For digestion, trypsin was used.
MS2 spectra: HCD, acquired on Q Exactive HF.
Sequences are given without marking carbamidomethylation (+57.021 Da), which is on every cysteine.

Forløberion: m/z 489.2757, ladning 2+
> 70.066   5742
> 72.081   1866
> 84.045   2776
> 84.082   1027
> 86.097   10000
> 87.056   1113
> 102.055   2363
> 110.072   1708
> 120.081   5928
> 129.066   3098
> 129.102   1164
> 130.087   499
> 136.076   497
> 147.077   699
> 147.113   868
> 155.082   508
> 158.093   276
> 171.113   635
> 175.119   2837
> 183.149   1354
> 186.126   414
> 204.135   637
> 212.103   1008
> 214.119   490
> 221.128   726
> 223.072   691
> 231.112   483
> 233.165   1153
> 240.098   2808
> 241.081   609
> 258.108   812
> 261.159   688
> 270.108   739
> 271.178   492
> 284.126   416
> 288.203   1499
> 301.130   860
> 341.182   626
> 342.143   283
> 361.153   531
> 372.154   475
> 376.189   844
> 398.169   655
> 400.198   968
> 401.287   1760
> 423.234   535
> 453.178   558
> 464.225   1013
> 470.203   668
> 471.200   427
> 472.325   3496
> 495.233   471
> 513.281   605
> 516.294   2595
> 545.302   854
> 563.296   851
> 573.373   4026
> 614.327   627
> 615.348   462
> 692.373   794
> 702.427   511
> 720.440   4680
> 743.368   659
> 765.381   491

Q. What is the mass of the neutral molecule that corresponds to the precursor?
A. A neutral mass of 976.537 Da follows from (m/z − 1.00728) × 2.

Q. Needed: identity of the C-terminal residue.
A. R, that is, arginine.

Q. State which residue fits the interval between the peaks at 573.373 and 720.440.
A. The residue matching the gap of 147.067 is phenylalanine (F), residue mass 147.068.

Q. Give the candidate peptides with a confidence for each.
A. EQFTALLR
Match confidence: 0.99

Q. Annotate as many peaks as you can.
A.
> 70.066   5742 ?
> 72.081   1866 ?
> 84.045   2776 E-H2O immonium
> 84.082   1027 ?
> 86.097   10000 L/I immonium
> 87.056   1113 ?
> 102.055   2363 a1
> 110.072   1708 ?
> 120.081   5928 F immonium
> 129.066   3098 ?
> 129.102   1164 ?
> 130.087   499 ?
> 136.076   497 ?
> 147.077   699 ?
> 147.113   868 ?
> 155.082   508 ?
> 158.093   276 y1-NH3
> 171.113   635 ?
> 175.119   2837 y1
> 183.149   1354 ?
> 186.126   414 ?
> 204.135   637 ?
> 212.103   1008 ?
> 214.119   490 ?
> 221.128   726 ?
> 223.072   691 ?
> 231.112   483 ?
> 233.165   1153 ?
> 240.098   2808 b2-H2O
> 241.081   609 b2-NH3
> 258.108   812 b2
> 261.159   688 ?
> 270.108   739 ?
> 271.178   492 y2-NH3
> 284.126   416 ?
> 288.203   1499 y2
> 301.130   860 ?
> 341.182   626 ?
> 342.143   283 ?
> 361.153   531 ?
> 372.154   475 ?
> 376.189   844 ?
> 398.169   655 ?
> 400.198   968 ?
> 401.287   1760 y3
> 423.234   535 ?
> 453.178   558 ?
> 464.225   1013 ?
> 470.203   668 ?
> 471.200   427 ?
> 472.325   3496 y4
> 495.233   471 ?
> 513.281   605 ?
> 516.294   2595 ?
> 545.302   854 ?
> 563.296   851 ?
> 573.373   4026 y5
> 614.327   627 ?
> 615.348   462 ?
> 692.373   794 ?
> 702.427   511 y6-H2O
> 720.440   4680 y6
> 743.368   659 ?
> 765.381   491 ?